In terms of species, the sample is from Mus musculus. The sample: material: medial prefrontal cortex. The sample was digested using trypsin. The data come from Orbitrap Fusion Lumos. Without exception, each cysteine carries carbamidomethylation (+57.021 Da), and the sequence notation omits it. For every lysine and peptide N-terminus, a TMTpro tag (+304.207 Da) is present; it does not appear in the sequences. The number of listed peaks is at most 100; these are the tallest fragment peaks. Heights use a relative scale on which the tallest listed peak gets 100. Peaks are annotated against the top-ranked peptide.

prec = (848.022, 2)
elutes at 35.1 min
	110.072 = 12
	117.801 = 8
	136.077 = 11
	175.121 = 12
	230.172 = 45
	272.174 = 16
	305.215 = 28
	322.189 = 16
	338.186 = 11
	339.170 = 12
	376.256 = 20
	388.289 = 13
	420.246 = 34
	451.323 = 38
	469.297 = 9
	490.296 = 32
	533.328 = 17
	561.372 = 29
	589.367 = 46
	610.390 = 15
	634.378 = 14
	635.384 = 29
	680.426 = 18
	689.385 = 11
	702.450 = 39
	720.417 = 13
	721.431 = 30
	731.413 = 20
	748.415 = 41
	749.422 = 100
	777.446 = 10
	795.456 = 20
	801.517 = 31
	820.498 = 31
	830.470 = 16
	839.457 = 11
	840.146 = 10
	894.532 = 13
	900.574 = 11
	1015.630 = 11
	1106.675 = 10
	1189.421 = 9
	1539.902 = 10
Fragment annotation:
305.215	whole tag
376.256	b1
451.323	y1
490.296	b2
561.372	a3
589.367	b3
680.426	y3
702.450	b4
777.446	y4-H2O
795.456	y4
801.517	b5
894.532	y5
900.574	b6
1015.630	b7
1106.675	y7
Rank 1: ANVIVVDTQK
Assignment confidence: 99%
Modified residues: only the fixed ones
Chemical formula: C63[13C]14H133N15[15N]4O22
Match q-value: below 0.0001
Neutral mass: 1694.029 Da
Residues whose order the peaks leave open: T8-Q9